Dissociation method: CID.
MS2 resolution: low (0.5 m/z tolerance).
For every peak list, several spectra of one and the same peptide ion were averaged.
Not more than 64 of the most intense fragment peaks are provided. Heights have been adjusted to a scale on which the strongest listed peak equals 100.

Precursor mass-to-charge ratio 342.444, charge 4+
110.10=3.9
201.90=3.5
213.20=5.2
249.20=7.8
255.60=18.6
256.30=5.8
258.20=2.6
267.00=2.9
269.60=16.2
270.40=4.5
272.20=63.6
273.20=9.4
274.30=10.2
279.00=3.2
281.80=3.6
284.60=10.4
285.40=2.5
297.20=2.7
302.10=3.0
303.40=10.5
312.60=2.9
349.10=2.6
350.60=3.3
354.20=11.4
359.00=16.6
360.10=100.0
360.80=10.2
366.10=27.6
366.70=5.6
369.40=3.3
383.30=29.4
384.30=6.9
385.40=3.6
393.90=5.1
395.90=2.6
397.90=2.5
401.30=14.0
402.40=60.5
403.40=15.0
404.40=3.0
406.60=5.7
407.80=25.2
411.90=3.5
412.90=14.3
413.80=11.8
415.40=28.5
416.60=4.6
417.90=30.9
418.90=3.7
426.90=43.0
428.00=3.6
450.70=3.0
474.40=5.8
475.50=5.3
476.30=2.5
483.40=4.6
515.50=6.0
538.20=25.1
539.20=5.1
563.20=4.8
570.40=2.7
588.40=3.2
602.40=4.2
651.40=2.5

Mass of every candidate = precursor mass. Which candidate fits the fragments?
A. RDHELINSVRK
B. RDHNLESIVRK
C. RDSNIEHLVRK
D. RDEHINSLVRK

The answer is RDEHINSLVRK, option D.

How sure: 0.99
Peak identities: 303.40 = y2+, 402.40 = y3+, 515.50 = y4+, 359.00 = y6++, 415.40 = y7++, 366.10 = y9+++, 272.20 = b2+, 401.30 = b3+, 538.20 = b4+, 651.40 = b5+, 426.90 = b7++, 407.80 = b10+++, 417.90 = b7-H2O++, 383.30 = b6++ or b3-H2O+, 110.10 = immonium H, 403.40 = y3+ isotope, 539.20 = b4+ isotope